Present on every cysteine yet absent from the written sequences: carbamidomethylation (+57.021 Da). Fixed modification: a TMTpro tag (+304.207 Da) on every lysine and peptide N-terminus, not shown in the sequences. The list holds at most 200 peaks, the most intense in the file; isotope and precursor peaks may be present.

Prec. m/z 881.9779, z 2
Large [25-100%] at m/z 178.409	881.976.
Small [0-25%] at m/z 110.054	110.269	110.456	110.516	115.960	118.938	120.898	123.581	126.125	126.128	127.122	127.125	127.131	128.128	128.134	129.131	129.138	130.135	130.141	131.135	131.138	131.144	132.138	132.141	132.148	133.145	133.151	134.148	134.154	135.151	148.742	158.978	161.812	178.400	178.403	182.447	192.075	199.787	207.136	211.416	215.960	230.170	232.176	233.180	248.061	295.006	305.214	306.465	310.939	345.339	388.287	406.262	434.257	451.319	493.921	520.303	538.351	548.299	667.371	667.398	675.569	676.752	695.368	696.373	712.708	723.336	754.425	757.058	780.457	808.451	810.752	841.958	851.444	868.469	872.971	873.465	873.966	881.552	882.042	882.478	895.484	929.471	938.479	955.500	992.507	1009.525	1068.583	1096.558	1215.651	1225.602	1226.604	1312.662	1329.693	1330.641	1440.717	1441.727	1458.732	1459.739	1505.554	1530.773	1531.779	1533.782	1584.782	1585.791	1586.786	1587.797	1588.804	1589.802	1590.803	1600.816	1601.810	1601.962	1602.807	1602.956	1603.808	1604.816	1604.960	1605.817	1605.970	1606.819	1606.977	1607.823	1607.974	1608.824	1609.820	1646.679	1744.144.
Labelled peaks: 451.319 = y(1), 538.351 = y(2), 667.398 = y(3), 754.425 = y(4), 868.469 = y(5), 955.500 = y(6), 1068.583 = y(7), 1215.651 = y(8), 1329.693 = y(9), 434.257 = b(1), 548.299 = b(2), 695.368 = b(3), 808.451 = b(4), 895.484 = b(5), 1009.525 = b(6), 1096.558 = b(7), 1225.602 = b(8), 851.444 = y(5)-17, 938.479 = y(6)-17, 1312.662 = y(9)-17, 992.507 = b(6)-17, 406.262 = a(1), 520.303 = a(2), 667.371 = a(3), 780.457 = a(4), 872.971 = precursor-18(2+), 873.465 = precursor-17(2+), 881.976 = precursor(2+), 305.214 = cleaved tag, 126.125 = reporter ion, 126.128 = reporter ion, 127.122 = reporter ion, 127.125 = reporter ion, 127.131 = reporter ion, 128.128 = reporter ion, 128.134 = reporter ion, 129.131 = reporter ion, 129.138 = reporter ion, 130.135 = reporter ion, 130.141 = reporter ion, 131.135 = reporter ion, 131.138 = reporter ion, 131.144 = reporter ion, 132.138 = reporter ion, 132.141 = reporter ion, 132.148 = reporter ion, 133.145 = reporter ion, 133.151 = reporter ion, 134.148 = reporter ion, 134.154 = reporter ion, 135.151 = reporter ion, 696.373 = b(3) isotope, 873.966 = precursor-17(2+) isotope, 882.478 = precursor(2+) isotope, 1226.604 = b(8) isotope
Sequences that fit: {"ENFLSNSESK": "very high"}
Share of listed intensity explained: 63% | Protein match: Homeobox protein SIX4 (SIX4, Q9UIU6) | Species: Homo sapiens | Residues the ladder does not order: none

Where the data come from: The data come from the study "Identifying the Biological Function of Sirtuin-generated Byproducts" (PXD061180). Species: Homo sapiens. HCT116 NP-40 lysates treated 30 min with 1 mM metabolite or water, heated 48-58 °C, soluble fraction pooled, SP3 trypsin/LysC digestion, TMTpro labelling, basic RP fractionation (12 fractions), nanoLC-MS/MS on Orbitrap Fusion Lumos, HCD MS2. The protein sample was treated with trypsin for digestion. Instrument and fragmentation method: Orbitrap Fusion Lumos, HCD.